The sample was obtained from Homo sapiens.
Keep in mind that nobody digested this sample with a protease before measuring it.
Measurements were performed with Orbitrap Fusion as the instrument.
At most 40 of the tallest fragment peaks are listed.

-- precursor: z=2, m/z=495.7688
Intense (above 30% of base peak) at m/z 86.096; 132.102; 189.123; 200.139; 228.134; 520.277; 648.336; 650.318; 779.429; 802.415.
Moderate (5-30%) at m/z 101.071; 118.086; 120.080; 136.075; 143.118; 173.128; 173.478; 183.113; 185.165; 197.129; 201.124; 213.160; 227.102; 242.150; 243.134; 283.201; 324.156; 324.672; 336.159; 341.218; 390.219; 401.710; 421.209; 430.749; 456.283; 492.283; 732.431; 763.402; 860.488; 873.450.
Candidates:
1) NLIGSGLM(ox)AV (prob. 0.90)
2) LNLQVSM(ox)AV (prob. 0.10)
More than one peptide fits the precursor and some of the fragments.
Mods: oxidation on M8; Elemental formula: C42H75N11O14S; Theoretical neutral mass: 989.5216 Da; Precursor error: +1.5 ppm; Matched intensity: 45%; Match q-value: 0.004; From protein: Metal transporter CNNM4 (CNNM4, Q6P4Q7); Protein positions: 263-272; Precursor neutral mass: 989.523 Da; Order not fixed by the main ion series: N1-L2, G4-L7
Assigned peaks under the best match: 86.096 immonium L/I | 118.086 y1 | 189.123 y2 | 200.139 a2 | 228.134 b2 | 336.159 y3 | 341.218 b3 | 650.318 y7 | 763.402 y8 | 802.415 b8 | 873.450 b9